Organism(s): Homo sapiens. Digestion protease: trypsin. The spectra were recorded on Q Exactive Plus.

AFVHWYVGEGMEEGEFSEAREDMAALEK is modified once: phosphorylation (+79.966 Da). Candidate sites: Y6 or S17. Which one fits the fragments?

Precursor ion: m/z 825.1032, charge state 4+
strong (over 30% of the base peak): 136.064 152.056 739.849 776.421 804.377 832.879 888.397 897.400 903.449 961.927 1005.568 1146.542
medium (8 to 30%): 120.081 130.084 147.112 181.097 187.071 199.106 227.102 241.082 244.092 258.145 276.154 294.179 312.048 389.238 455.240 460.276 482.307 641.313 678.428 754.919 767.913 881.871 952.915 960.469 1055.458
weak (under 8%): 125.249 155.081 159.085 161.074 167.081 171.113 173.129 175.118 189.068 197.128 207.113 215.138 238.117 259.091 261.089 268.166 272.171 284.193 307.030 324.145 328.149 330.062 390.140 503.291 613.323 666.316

Putting the modification on S17 matches y15^2+ at 881.871, b7 at 903.449 and b10 at 1146.542; putting it on Y6 does not. It sits on S17: AFVHWYVGEGMEEGEFS(ph)EAREDMAALEK.

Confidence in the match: 0.99
What each peak is: immonium F 120.081 | y1-17 130.084 | y1 147.112 | int. GM-28 161.074 | int. GE 187.071 | int. GM 189.068 | int. EE-18 241.082 | int. GEG 244.092 | y2-18 258.145 | int. EE 259.091 | int. ME 261.089 | y2 276.154 | int. HW 324.145 | y3 389.238 | b4 455.240 | y4 460.276 | a5 613.323 | b5 641.313 | y12-98^2+ 666.316 | y13-98^2+ 739.849 | b6 804.377 | y15-98^2+ 832.879 | y15^2+ 881.871 | y8-18 888.397 | y16-98^2+ 897.400 | b7 903.449 | b8 960.469 | y17-98^2+ 961.927 | b10 1146.542